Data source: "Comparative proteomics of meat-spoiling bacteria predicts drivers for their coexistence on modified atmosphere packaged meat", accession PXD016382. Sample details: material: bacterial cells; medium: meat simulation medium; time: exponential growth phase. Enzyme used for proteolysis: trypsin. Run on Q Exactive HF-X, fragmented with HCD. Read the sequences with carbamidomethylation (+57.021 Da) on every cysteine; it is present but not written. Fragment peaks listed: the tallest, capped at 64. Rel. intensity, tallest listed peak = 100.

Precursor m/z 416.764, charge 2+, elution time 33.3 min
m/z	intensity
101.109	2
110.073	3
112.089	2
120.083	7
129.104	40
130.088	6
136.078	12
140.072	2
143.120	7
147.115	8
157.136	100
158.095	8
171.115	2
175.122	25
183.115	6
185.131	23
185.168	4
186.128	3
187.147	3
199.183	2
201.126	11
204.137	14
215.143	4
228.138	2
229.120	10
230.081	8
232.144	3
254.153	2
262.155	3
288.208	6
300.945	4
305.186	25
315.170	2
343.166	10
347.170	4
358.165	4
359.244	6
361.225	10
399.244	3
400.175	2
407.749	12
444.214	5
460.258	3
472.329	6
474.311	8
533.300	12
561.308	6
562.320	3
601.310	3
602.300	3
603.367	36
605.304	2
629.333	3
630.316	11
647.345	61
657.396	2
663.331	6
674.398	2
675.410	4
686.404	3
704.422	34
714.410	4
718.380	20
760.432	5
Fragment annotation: y1 +R 175.122; y2 +L 288.208; y3 +A 359.244; y4 +I 472.329; y5 +M 603.367; y6 +T 704.422; y1-NH3 158.095; y6-H2O 686.404; a1 101.109; immonium R-NH3 112.089
Peptide: KTMIALR 99%
Share of listed intensity explained: 19% | Bond coverage: 6 of 6 | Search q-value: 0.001 | Measured neutral mass: 831.513 Da | Order not fixed by the main ion series: none
Probable second peptide in the scan: ALNDLTGK (2+, m/z 416.24): y1 147.115; b2 185.131; y2 204.137; y3 305.186; y5 533.300; y6 647.345; y7 760.432